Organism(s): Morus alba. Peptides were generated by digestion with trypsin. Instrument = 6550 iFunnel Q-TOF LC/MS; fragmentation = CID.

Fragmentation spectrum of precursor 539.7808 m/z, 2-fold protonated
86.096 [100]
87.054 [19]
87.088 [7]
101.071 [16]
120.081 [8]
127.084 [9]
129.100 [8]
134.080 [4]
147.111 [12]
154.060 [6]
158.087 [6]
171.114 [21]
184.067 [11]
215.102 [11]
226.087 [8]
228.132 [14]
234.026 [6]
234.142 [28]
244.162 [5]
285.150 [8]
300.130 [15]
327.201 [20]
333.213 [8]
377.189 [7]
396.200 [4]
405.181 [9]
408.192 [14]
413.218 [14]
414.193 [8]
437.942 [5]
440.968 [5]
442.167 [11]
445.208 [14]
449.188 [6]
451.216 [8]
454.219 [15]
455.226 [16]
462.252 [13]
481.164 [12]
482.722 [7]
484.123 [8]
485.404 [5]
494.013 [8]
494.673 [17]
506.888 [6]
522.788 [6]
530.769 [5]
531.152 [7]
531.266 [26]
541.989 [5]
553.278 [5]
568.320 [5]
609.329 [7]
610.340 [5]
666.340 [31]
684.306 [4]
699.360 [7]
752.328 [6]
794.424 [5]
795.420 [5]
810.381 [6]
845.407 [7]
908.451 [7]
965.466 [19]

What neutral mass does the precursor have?
1077.547 Da, where the mass equals 2 times (m/z − 1.00728).

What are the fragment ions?
y1 (147.111); y2 (234.142); y3 (333.213); y4 (462.252); y5 (609.329); y6 (666.340); y8 (908.451); y9 (965.466); b2 (171.114); b4 (413.218); b8 (845.407); y1-18 (129.100); parent-18^2 (530.769); parent-17^2 (531.266); internal GNQ (300.130); Imm-L/I (86.096); Imm-N (87.054); Imm-Q (101.071); Imm-F (120.081)

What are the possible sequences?
LGNQGFEVSK, probability 99%

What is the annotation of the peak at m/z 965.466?
It is y9 at m/z 965.466: the last 9 residues (GNQGFEVSK), charge 1+.

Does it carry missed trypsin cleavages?
Count: 0.